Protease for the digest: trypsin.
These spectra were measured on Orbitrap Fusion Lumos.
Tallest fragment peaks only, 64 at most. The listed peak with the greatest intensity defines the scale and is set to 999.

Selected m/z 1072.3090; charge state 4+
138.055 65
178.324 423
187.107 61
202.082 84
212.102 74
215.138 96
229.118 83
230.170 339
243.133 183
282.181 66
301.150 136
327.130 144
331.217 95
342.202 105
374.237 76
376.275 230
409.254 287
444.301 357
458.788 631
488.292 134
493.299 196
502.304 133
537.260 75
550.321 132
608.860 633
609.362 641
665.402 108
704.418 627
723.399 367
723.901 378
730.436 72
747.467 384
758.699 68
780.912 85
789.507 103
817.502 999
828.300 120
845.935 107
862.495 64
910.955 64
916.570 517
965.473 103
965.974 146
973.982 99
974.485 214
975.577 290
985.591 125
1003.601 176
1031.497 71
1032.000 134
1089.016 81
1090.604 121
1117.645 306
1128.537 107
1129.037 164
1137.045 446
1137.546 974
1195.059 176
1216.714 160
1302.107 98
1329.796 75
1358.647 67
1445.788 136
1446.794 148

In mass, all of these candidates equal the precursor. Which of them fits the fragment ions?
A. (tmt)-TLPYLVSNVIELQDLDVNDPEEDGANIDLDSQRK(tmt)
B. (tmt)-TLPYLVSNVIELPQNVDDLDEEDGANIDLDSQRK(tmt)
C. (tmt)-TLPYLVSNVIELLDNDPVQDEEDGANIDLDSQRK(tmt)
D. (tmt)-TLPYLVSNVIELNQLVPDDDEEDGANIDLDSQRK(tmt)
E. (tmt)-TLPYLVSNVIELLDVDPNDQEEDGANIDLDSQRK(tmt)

E, namely (tmt)-TLPYLVSNVIELLDVDPNDQEEDGANIDLDSQRK(tmt). Matched b and y fragment ions: 19 for A, 19 for B, 20 for C, 19 for D and 22 for E.

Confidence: almost certain, 99%
Matched peaks: internal VS 187.107 | internal SN 202.082 | internal PN 212.102 | internal IE-28 215.138 | internal LD 229.118 | cleaved tag 230.170 | internal IE 243.133 | internal VSN 301.150 | internal DPN 327.130 | b1 331.217 | internal VIE 342.202 | y4^2 374.237 | y1 376.275 | b2 444.301 | y6^2 488.292 | b4 704.418 | y11^2 723.399 | y11^2 isotope 723.901 | y4-17 730.436 | y4 747.467 | y12^2 780.912 | a5 789.507 | b5 817.502 | y5 862.495 | b6 916.570 | y15-17^2 965.473 | y15-17^2 isotope 965.974 | y15^2 973.982 | y15^2 isotope 974.485 | y6 975.577 | b7-18 985.591 | b7 1003.601 | y16^2 1031.497 | y16^2 isotope 1032.000 | y7 1090.604 | b8 1117.645 | y18-17^2 1128.537 | y18-17^2 isotope 1129.037 | y18^2 1137.045 | y18^2 isotope 1137.546 | b9 1216.714 | b10 1329.796 | y11 1445.788 | y11 isotope 1446.794